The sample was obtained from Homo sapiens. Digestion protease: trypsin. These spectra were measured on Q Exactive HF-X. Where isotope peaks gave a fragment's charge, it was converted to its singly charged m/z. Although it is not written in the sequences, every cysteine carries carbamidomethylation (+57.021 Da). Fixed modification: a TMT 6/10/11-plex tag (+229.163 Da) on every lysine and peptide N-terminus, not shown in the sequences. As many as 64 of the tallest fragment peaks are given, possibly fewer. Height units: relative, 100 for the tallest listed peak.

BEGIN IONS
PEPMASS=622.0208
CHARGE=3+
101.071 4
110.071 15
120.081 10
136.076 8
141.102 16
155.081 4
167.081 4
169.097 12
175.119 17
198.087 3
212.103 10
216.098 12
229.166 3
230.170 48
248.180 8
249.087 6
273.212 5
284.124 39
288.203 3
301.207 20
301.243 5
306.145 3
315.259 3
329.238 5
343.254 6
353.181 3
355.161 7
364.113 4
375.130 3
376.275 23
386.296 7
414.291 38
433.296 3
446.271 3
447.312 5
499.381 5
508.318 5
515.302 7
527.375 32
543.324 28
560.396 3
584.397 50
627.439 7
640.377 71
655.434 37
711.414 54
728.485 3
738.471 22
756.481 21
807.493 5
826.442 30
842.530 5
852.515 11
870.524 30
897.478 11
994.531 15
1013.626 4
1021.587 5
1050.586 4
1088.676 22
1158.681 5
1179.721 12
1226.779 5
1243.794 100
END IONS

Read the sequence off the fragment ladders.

Neutral precursor mass: 1863.041 Da, from m/z 622.0208 at charge 3+.

y ladder, starting at 19.018 for water plus a proton, read from the C-terminus:
y1 175.119: +156.101 = R
y2 288.203: +113.084 = L/I
y4 446.271: +158.068 = maybe A + S, or G + T; order not shown
y5 543.324: +97.053 = P
y6 640.377: +97.053 = P
y7 711.414: +71.037 = A
y8 826.442: +115.028 = D
y9 897.478: +71.036 = A
y10 994.531: +97.053 = P
From the last y ion to the intact peptide (MH+): 869.52 = residues left unassigned

Series: b; read from: N-terminus; start: a proton (1.007):
b1 301.207: +300.200 = A with the terminal +229.16
b2 414.291: +113.084 = L/I
b3 527.375: +113.084 = L/I
b4 584.397: +57.022 = G
b5 655.434: +71.037 = A
b6 756.481: +101.047 = T
b7 870.524: +114.043 = N

From these steps alone: ALLGATNPADAPP(158.068 Da)LR. Mass does not tell L from I, so L stands for either.

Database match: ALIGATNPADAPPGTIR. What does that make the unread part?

The gap of 158.068 is GT, calculated 158.069.
Whole peptide: calculated 1863.042 Da, measured 1863.041.

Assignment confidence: 99%
Explained peaks: int(PA-CO) (141.102); int(PG) (155.081); int(PA) (169.097); y1+ (175.119); int(TN-H2O) (198.087); int(NP) (212.103); int(TN) (216.098); intact tag (230.170); a1+ (273.212); int(PAD) (284.124); y2+ (288.203); b1+ (301.207); int(PPGT) (353.181); int(PADA) (355.161); a2+ (386.296); b2+ (414.291); y4+ (446.271); a3+ (499.381); b3+ (527.375); y5+ (543.324); b4+ (584.397); a5+ (627.439); y6+ (640.377); b5+ (655.434); y7+ (711.414); a6+ (728.485); b6-H2O+ (738.471); b6+ (756.481); y8+ (826.442); a7+ (842.530); b7-H2O+ (852.515); b7+ (870.524); y9+ (897.478); y10+ (994.531); b9-NH3+ (1021.587)